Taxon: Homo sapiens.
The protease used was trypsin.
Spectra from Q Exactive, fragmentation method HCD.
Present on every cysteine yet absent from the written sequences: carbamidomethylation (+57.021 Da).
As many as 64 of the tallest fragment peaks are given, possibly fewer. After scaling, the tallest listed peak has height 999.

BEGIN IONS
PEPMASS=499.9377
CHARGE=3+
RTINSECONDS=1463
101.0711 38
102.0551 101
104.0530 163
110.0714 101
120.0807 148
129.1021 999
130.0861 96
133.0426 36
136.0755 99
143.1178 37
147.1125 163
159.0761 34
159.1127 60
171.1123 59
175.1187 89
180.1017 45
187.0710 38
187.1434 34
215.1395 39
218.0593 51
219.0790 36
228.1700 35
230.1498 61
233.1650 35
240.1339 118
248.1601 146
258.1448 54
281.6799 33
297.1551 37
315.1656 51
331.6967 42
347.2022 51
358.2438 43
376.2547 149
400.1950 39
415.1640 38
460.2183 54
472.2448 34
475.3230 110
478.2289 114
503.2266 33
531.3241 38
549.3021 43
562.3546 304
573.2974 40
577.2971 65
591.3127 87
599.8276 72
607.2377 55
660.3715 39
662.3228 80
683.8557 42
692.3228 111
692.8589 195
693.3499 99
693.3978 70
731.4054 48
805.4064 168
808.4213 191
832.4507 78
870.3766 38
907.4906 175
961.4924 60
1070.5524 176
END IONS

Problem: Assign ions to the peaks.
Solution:
* 102.06 = Imm-E
* 104.05 = Imm-M
* 129.10 = y1-H2O
* 130.09 = y1-NH3
* 136.08 = Imm-Y
* 143.12 = a2
* 147.11 = y1
* 159.08 = internal-GE-CO
* 171.11 = b2
* 187.07 = internal-GE
* 219.08 = internal-MS
* 228.17 = internal-VK
* 230.15 = y2-H2O
* 240.13 = internal-EK-H2O
* 248.16 = y2
* 258.14 = internal-EK
* 281.68 = y5^2
* 297.16 = internal-GEK-H2O
* 315.17 = internal-GEK
* 347.20 = y6^2
* 358.24 = y3-H2O
* 376.25 = y3
* 460.22 = b8-NH3^2
* 475.32 = y4
* 478.23 = internal-GEKY
* 562.35 = y5
* 573.30 = b5-H2O
* 591.31 = b5
* 599.83 = y10^2
* 683.86 = y12-H2O^2
* 692.86 = y12^2
* 693.40 = y6
* 805.41 = b7
* 808.42 = y7
* 907.49 = y8
* 1070.55 = y9

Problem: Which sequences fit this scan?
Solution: IGEKYVDMSVKTK - 99%

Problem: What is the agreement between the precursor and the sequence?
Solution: m/z calculated: 499.9376. Resulting error: +0.3 ppm.

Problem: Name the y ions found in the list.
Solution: y1, y2, y3, y4, y5, y6, y7, y8, y9, y10 and y12.